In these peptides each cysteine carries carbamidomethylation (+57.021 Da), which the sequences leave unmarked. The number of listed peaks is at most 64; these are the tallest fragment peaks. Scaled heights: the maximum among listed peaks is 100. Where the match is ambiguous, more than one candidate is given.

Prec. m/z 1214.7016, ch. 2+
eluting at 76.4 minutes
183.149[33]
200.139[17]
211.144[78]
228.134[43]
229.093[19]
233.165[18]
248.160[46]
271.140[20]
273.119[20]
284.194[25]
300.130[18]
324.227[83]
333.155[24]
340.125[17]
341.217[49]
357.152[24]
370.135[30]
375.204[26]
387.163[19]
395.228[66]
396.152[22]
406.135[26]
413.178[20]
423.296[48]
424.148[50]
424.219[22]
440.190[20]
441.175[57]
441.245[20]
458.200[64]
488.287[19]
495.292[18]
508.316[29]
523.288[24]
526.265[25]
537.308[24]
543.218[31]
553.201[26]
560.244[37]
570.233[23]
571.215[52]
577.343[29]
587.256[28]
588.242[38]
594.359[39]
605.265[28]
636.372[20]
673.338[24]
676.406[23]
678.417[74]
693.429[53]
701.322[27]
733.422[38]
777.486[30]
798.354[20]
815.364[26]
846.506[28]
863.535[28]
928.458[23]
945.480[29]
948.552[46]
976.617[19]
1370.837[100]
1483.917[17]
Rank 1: TGNNAFINLIPLLVGNVGLIFTK
Assignment confidence: toss-up, 50%
Other candidates: TGNNAFLNLIPLLVGNVGLIFTK, toss-up, 50%
Leucine and isoleucine cannot be told apart here.
Measured neutral mass: 2427.389 Da
Interpreted peaks for the leading candidate:
248.160  y2
271.140  VGN internal
273.119  b3
284.194  GLI internal
300.130  NNA internal
324.227  LIP internal
333.155  NAF internal
341.217  INL internal
357.152  GNNA internal
370.135  b4-NH3
375.204  FIN internal
387.163  b4
395.228  y3
423.296  PLLV internal
440.190  b5-H2O
441.175  b5-NH3
458.200  b5
488.287  FINL internal
508.316  y4
587.256  b6-H2O
588.242  b6-NH3
594.359  PLLVGN internal
605.265  b6
678.417  y6
701.322  b7-NH3
777.486  y7
815.364  b8-NH3
928.458  b9-NH3
945.480  b9
948.552  y9
1370.837  y13
1483.917  y14

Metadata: Proteolysis was carried out with trypsin. Frag. method: HCD.